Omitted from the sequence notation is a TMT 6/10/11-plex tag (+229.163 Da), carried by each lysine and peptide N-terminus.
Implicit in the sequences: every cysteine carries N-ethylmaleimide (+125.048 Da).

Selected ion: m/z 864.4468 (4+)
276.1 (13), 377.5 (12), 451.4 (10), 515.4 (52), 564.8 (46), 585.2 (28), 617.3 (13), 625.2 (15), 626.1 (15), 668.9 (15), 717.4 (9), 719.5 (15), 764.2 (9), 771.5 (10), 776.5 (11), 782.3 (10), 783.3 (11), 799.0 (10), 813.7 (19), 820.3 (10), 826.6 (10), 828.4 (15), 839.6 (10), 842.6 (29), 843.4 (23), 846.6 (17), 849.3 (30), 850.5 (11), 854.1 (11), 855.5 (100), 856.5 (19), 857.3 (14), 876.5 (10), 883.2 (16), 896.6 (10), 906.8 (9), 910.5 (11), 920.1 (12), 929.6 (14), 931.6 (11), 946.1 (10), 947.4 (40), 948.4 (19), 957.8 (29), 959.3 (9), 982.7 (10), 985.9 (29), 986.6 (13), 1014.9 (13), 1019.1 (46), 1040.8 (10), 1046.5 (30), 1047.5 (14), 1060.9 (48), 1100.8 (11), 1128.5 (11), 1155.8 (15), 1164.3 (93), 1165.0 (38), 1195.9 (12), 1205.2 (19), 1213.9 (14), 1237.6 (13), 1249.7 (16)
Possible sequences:
* AGMGAHFQVPIVNNVEWETVPNHLPPDTR: 99%
Mods: only the fixed ones; Backbone bonds with an ion: 11 of 28; Precursor neutral mass: 3453.758 Da
What each peak is:
276.1 13 y2
377.5 12 unknown
451.4 10 b7^2
515.4 52 b8^2
564.8 46 b9^2
585.2 28 y5
617.3 13 b5
625.2 15 unknown
626.1 15 unknown
668.9 15 unknown
717.4 9 unknown
719.5 15 b12^2
764.2 9 unknown
771.5 10 unknown
776.5 11 b13^2 or y20^3
782.3 10 unknown
783.3 11 unknown
799.0 10 unknown
813.7 19 unknown
820.3 10 unknown
826.6 10 unknown
828.4 15 unknown
839.6 10 unknown
842.6 29 unknown
843.4 23 unknown
846.6 17 unknown
849.3 30 unknown
850.5 11 unknown
854.1 11 unknown
855.5 100 unknown
856.5 19 unknown
857.3 14 unknown
876.5 10 unknown
883.2 16 b15^2
896.6 10 unknown
906.8 9 unknown
910.5 11 unknown
920.1 12 unknown
929.6 14 unknown
931.6 11 unknown
946.1 10 unknown
947.4 40 b16^2
948.4 19 unknown
957.8 29 unknown
959.3 9 unknown
982.7 10 unknown
985.9 29 unknown
986.6 13 unknown
1014.9 13 unknown
1019.1 46 unknown
1040.8 10 b17^2
1046.5 30 y9
1047.5 14 y9 iso1
1060.9 48 b27^3
1100.8 11 unknown
1128.5 11 b9
1155.8 15 unknown
1164.3 93 y20^2
1165.0 38 unknown
1195.9 12 unknown
1205.2 19 unknown
1213.9 14 y21^2
1237.6 13 unknown
1249.7 16 unknown

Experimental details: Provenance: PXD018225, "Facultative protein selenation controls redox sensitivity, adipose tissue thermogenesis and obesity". Taxon: Mus musculus. Proteins were subjected to digestion with trypsin. How were the spectra acquired? On LTQ Orbitrap Velos, using CID. Fragment masses are of low resolution, good to about 0.5 m/z.